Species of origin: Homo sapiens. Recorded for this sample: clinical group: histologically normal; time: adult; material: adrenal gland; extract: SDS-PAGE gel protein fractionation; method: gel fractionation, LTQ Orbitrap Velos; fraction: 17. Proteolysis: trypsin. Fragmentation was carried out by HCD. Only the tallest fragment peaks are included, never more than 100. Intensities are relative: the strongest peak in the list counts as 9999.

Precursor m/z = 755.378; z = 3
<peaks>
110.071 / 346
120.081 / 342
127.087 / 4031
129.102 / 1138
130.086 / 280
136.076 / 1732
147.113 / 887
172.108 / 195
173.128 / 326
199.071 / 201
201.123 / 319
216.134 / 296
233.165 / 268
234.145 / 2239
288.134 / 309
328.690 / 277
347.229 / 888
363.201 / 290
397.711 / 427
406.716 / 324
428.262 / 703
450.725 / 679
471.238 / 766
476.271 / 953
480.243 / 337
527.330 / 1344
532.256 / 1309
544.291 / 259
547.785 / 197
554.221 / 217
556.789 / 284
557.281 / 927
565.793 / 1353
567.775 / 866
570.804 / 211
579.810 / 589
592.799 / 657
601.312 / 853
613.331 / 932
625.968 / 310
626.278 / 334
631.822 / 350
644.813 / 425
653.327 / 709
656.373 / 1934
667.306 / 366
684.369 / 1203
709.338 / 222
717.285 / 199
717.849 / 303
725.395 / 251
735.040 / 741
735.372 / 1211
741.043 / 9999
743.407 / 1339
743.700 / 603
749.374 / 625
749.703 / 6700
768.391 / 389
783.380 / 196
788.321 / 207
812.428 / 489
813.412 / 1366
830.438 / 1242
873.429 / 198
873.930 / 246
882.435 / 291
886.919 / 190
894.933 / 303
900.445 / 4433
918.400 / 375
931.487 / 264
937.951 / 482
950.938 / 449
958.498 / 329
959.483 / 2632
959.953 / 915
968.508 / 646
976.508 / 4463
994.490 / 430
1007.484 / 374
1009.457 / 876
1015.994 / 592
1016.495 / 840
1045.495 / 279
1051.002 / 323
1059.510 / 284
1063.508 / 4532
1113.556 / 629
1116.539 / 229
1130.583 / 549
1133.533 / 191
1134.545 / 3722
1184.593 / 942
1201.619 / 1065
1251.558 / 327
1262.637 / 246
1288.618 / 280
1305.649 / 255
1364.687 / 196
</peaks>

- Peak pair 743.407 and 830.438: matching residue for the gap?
  Gap 87.031: serine (S), residue mass 87.032.

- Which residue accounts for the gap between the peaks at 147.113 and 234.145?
  The interval measures 87.032 and matches serine (S), residue mass 87.032.

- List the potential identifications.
  RATVVESSEK[+43.0058]AYSEAHEISK (near certain, 99%)

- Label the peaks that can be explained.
  imm. H (110.07), y1-H2O (129.10), y1-NH3 (130.09), imm. Y (136.08), y1 (147.11), internal TV-CO (173.13), internal TV (201.12), y2-H2O (216.13), y2 (234.15), b6++ (328.69), y3 (347.23), b7-H2O++ (363.20), b8-H2O++ (406.72), b4 (428.26), y8++ (450.73), b9-H2O++ (471.24), y4 (476.27), b9++ (480.24), b5 (527.33), y9++ (532.26), b10-H2O++ (556.79), b10-NH3++ (557.28), b10++ (565.79), y10++ (567.78), b11-NH3++ (592.80), b11++ (601.31), y5 (613.33), y11-NH3++ (644.81), y11++ (653.33), b6 (656.37), y6 (684.37), y12-NH3++ (709.34), y12++ (717.85), b7-H2O (725.40), b7 (743.41), precursor-H2O+++ (749.37), precursor-NH3+++ (749.70), b8-H2O (812.43), y7 (813.41), b8 (830.44), y8-H2O (882.44), b16++ (894.93), y8 (900.45), a9 (931.49), b17-NH3++ (950.94), b9 (959.48), y17-NH3++ (959.95), b18-NH3++ (1007.48), b18++ (1015.99), b18++ isotope (1016.50), y9-H2O (1045.50), b19-NH3++ (1051.00), b19++ (1059.51), y9 (1063.51), b10-NH3 (1113.56), y10-H2O (1116.54), b10 (1130.58), y10 (1134.55), b11-NH3 (1184.59), b11 (1201.62), y11-NH3 (1288.62), y11 (1305.65), b12 (1364.69)

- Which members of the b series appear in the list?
  b4, b5, b6, b7, b8, b9, b10, b11, b12, b16, b18 and b19.

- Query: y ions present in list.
  y1, y2, y3, y4, y5, y6, y7, y8, y9, y10, y11 and y12.